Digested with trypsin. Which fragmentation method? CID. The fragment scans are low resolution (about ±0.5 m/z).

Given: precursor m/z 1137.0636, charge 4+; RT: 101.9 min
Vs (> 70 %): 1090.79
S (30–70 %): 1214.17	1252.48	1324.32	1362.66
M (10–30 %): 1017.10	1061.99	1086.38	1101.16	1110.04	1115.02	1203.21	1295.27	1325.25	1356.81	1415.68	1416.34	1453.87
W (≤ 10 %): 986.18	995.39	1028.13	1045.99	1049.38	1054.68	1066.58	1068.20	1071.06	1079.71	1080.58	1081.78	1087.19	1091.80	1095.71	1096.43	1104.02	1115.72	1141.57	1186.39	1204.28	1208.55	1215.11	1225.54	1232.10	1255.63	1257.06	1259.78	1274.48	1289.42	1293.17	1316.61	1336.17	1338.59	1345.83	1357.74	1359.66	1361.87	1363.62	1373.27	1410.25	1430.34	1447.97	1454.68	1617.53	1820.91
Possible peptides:
#1 SVNC[Carbamidomethyl]DSQDPTVSHPEFLNLWWDTFTTNVLPLLQHHGLVK (high)
Modifications: carbamidomethylation on C4 | Calculated mass: 4544.2223 Da | Explained intensity: 50% | Bonds covered: 14 of 38 | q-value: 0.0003 | Measured neutral mass: 4544.225 Da
Explained peaks: 1017.10: y18++, 1061.99: b19-H2O++, 1071.06: b19++, 1086.38: b10-H2O, 1087.19: b10-H2O M+1, 1101.16: y19-H2O++, 1110.04: y19++, 1115.02: y28+++, 1141.57: y10, 1203.21: y20++, 1214.17: y31+++, 1252.48: y32+++, 1257.06: b21++, 1259.78: y21++, 1295.27: y33+++, 1316.61: y22++, 1324.32: y34+++, 1362.66: y35+++, 1373.27: y23++, 1453.87: y37+++